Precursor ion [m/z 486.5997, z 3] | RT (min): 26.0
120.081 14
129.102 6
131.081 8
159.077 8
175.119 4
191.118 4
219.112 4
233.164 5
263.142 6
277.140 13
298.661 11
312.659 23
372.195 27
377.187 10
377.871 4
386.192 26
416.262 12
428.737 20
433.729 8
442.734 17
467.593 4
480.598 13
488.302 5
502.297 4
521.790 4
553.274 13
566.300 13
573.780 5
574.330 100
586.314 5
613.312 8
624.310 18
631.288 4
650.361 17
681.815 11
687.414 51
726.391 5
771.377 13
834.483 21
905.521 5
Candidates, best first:
#1 GTKEHAFLSAQLR, 99%
Mods: none; Calculated monoisotopic mass: 1456.7787 Da; Precursor mass error: -1.0 ppm; Explained intensity: 76%
Identified fragments:
- imm F, 120.081
- a2, 131.081
- b2, 159.077
- y1, 175.119
- internal AF-CO, 191.118
- internal AF, 219.112
- b5 2+, 277.140
- b6 2+, 312.659
- b7-H2O 2+, 377.187
- b7 2+, 386.192
- y3, 416.262
- b8-H2O 2+, 433.729
- b8 2+, 442.734
- y12 3+, 467.593
- precursor-H2O 3+, 480.598
- y9 2+, 521.790
- b5, 553.274
- y5, 574.330
- y10 2+, 586.314
- b6, 624.310
- y11 2+, 650.361
- y6, 687.414
- b7, 771.377
- y7, 834.483
- y8, 905.521

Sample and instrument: Conditions of this sample: run type: standard. MS/MS fragmentation: HCD. Source: synthetic peptides.